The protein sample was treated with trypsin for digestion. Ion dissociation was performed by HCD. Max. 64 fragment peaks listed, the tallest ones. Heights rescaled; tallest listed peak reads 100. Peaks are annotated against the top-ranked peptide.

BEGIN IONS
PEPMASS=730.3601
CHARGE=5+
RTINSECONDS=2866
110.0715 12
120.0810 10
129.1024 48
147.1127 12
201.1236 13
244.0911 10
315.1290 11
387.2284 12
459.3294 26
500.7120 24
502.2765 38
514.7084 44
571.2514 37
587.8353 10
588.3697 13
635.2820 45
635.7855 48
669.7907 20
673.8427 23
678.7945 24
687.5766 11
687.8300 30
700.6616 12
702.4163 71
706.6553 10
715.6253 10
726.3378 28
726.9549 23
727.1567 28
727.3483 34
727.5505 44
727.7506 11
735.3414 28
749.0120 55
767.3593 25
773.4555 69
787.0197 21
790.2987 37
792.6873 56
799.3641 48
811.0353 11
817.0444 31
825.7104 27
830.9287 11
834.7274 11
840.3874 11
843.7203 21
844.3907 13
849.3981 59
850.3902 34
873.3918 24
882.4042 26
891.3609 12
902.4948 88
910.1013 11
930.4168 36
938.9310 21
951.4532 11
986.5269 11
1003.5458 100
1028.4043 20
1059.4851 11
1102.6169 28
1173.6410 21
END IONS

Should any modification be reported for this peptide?
No, there is none to report.

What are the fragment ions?
1003.55 -> y9, 902.49 -> y8, 702.42 -> y6, 773.46 -> y7, 849.40 -> b21 3+, 792.69 -> b19 3+, 749.01 -> b18 3+, 635.79 -> b10 2+ M+1, 129.10 -> y1-H2O, 799.36 -> b13 2+, 635.28 -> b10 2+, 514.71 -> b8 2+, 502.28 -> y9 2+, 790.30 -> b6, 571.25 -> b9 2+, 930.42 -> b15 2+, 727.16 -> p-NH3 5+ M+1, 726.34 -> b12-H2O 2+, 735.34 -> b12 2+, 1102.62 -> y10, 825.71 -> b20 3+, 882.40 -> b22 3+, 459.33 -> y4, 678.79 -> b11 2+, 726.95 -> p-NH3 5+, 1173.64 -> y11, 1028.40 -> b8, 669.79 -> b11-H2O 2+, 201.12 -> int SL, 588.37 -> y5, 147.11 -> y1, 891.36 -> b7, 387.23 -> y7 2+, 110.07 -> immonium H, 830.93 -> y15 2+, 315.13 -> int EAN, 986.53 -> y9-NH3, 120.08 -> immonium F, 244.09 -> int NE

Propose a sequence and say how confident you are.
1) ERDEMETHLQSLQFDKEQMVAVTEANEALKK, probability 0.99

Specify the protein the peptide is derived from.
Golgin subfamily A member 3 (GOLGA3, Q08378), residues 928 to 958.

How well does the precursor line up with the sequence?
Calculated m/z 730.3594 implies an error of +0.9 ppm.